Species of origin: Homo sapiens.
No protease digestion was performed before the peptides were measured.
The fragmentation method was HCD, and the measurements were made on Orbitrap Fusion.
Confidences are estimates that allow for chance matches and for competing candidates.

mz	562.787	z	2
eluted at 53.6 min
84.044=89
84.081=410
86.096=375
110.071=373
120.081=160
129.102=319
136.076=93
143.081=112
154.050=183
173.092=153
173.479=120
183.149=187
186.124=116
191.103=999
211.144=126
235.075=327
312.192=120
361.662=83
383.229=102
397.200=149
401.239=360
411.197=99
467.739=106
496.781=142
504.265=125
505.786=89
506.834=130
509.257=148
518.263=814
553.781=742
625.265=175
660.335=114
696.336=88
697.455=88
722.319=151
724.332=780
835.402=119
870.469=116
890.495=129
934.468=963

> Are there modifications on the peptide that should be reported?
Yes. To report: oxidation on M2.

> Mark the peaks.
191.103: y2 | 401.239: y4 | 890.495: y8 | 235.075: b2 | 625.265: b5 | 724.332: b6 | 411.197: b7^2 | 934.468: b8 | 467.739: b8^2 | 518.263: b9^2 | 173.092: y2-18 | 383.229: y4-18 | 660.335: b6-64 | 870.469: b8-64 | 509.257: b9-18^2 | 696.336: a6 | 553.781: parent-18^2 | 183.149: internal-PL-28 | 211.144: internal-PL | 312.192: internal-PLT | 84.081: K-17 immonium | 86.096: L/I immonium | 120.081: F immonium

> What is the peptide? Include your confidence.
{"SM(+15.99)FKDVPLTA": "secure"}

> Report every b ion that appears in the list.
b2, b5, b6, b7, b8 and b9.

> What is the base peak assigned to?
The ion observed at m/z 191.103 is y2. It represents the last 2 residues (TA), charge 1+.